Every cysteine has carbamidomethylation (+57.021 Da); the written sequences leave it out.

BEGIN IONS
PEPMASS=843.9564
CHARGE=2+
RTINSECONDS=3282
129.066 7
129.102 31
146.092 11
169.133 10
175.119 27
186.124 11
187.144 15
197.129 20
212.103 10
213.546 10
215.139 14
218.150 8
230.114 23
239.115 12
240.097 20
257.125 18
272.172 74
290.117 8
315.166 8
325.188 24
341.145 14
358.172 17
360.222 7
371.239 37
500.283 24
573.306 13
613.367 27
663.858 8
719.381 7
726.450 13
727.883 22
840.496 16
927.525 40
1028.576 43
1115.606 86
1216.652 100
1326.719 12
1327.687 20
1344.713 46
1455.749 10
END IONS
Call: ITQQTSTSNLLEVPR, probability 0.99
Matched intensity: 80% | Bonds covered: 13 of 14 | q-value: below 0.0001 | Source protein: Inverted formin-2 (DPMN_113086, A0A9D4QQH9) | Measured neutral mass: 1685.898 Da | Residues whose order the peaks leave open: I1-T2
Peak annotations:
| m/z | ion |
|---|---|
| 1216.65 | y11 |
| 1115.61 | y10 |
| 272.17 | y2 |
| 1344.71 | y12 |
| 1028.58 | y9 |
| 927.53 | y8 |
| 371.24 | y3 |
| 613.37 | y5 |
| 175.12 | y1 |
| 325.19 | b3-H2O |
| 500.28 | y4 |
| 230.11 | TQ internal |
| 727.88 | y13-H2O++ |
| 197.13 | b2-H2O |
| 1327.69 | y12-NH3 |
| 257.13 | QQ internal |
| 358.17 | TQQ internal |
| 840.50 | y7 |
| 187.14 | a2 |
| 215.14 | b2 |
| 726.45 | y6 |
| 1455.75 | y13-NH3 |
| 212.10 | TQ-H2O internal |
| 315.17 | SNL internal |
| 663.86 | y12-H2O++ |

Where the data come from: Taxon: Dreissena polymorpha. The proteins were cleaved with trypsin. Acquired on Q Exactive.